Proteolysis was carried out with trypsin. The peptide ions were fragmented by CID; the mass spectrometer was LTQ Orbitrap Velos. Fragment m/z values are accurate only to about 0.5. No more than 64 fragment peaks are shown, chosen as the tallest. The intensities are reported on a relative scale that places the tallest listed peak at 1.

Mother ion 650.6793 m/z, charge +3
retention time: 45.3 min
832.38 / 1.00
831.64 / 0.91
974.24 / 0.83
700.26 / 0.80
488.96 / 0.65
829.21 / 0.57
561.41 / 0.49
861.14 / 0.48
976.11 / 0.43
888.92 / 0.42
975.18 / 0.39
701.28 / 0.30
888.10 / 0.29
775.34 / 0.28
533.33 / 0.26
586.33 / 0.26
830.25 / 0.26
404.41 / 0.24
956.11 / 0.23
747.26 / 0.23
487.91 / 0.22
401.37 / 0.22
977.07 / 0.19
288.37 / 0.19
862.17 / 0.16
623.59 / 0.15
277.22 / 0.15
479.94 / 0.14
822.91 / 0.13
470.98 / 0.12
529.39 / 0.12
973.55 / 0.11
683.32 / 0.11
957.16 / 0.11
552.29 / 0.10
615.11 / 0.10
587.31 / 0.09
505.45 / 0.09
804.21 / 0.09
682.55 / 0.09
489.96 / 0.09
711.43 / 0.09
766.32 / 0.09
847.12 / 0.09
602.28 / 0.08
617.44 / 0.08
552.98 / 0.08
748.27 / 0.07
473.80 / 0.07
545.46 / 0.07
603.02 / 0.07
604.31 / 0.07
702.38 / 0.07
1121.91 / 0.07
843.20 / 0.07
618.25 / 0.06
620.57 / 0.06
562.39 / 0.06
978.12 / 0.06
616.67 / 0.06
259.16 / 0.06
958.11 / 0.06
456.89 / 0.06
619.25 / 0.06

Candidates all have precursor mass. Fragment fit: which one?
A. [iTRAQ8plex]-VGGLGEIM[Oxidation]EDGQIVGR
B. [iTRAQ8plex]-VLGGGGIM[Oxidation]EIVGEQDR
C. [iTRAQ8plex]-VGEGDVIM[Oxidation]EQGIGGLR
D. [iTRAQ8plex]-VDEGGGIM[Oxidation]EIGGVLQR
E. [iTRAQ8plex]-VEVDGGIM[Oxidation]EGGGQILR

Pick E, [iTRAQ8plex]-VEVDGGIM[Oxidation]EGGGQILR.

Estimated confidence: near certain
Marked peaks:
* 401.37 = y3
* 529.39 = y4
* 586.33 = y5
* 700.26 = y7
* 829.21 = y8
* 976.11 = y9
* 488.96 = y9++
* 545.46 = y10++
* 602.28 = y12++
* 533.33 = b2
* 747.26 = b4
* 804.21 = b5
* 861.14 = b6
* 974.24 = b7
* 561.41 = b8++
* 682.55 = b11++
* 711.43 = b12++
* 775.34 = b13++
* 832.38 = b14++
* 888.92 = b15++
* 843.20 = b6-H2O
* 552.29 = b8-H2O++
* 616.67 = b9-H2O++
* 766.32 = b13-H2O++
* 822.91 = b14-H2O++
* 604.31 = a3
* 587.31 = y5 13C
* 701.28 = y7 13C
* 748.27 = b4 13C
* 830.25 = y8 13C
* 862.17 = b6 13C
* 975.18 = b7 13C
* 977.07 = y9 13C